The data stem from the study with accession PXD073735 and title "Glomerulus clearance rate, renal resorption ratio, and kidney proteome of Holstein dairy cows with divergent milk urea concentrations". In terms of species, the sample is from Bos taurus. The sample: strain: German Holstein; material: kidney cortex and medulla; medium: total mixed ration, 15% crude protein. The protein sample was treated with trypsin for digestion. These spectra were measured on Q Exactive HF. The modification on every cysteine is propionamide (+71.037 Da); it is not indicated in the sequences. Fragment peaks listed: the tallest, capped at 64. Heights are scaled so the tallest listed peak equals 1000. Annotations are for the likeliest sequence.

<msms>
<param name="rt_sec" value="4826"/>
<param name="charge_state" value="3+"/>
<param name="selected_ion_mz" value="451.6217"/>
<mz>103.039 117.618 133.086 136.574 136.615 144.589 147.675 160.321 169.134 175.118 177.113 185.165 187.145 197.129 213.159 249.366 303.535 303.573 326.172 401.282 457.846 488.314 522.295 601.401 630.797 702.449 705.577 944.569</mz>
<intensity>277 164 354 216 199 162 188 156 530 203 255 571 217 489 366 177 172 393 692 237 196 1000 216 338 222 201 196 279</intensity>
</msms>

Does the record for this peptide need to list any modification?
No.

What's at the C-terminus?
Arginine (R).

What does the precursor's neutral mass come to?
The calculation (m/z − 1.00728) × 3 returns 1351.843 Da.

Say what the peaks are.
- 175.118: y1
- 185.165: a2
- 213.159: b2
- 326.172: int. PVE
- 401.282: y3
- 488.314: y4
- 601.401: y5
- 702.449: y6
- 944.569: y8

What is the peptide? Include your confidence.
IVPVEITISLLR
Estimated probability: 99%

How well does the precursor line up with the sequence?
Theoretical m/z = 451.6219, thus error = -0.5 ppm.

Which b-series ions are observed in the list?
b2.

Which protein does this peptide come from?
UMP-CMP kinase (CMPK1, Q2KIW9), residues 62 to 73.